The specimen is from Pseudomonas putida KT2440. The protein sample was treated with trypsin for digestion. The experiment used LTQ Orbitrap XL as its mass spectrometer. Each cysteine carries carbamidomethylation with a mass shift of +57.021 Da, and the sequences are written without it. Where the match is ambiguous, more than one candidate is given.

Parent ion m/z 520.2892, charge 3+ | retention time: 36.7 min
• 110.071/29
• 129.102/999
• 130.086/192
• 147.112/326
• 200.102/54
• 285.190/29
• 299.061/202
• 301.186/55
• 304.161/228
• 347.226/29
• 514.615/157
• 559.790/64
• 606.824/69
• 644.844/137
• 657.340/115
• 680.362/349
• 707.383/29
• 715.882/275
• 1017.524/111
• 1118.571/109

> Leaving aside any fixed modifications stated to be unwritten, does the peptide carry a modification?
Yes, the peptide is modified: deamidation on N13.

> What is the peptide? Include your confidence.
KAAGLTSGSARPN[+0.9840]TVK (highly likely)

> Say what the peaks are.
129.10 [y1-H2O], 130.09 [y1-NH3], 147.11 [y1], 200.10 [int. AAG], 347.23 [y3], 514.62 [precursor-NH3(3+)], 559.79 [y11(2+)], 606.82 [b13(2+)], 644.84 [y13(2+)], 657.34 [b14(2+)], 680.36 [y14(2+)], 715.88 [y15(2+)], 1017.52 [y10], 1118.57 [y11]

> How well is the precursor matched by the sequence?
Expected m/z 520.2898; deviation -1.1 ppm.

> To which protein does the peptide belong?
Large ribosomal subunit protein uL11 (rplK, Q88QP5), residues 82 to 97.

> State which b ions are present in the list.
b13 and b14.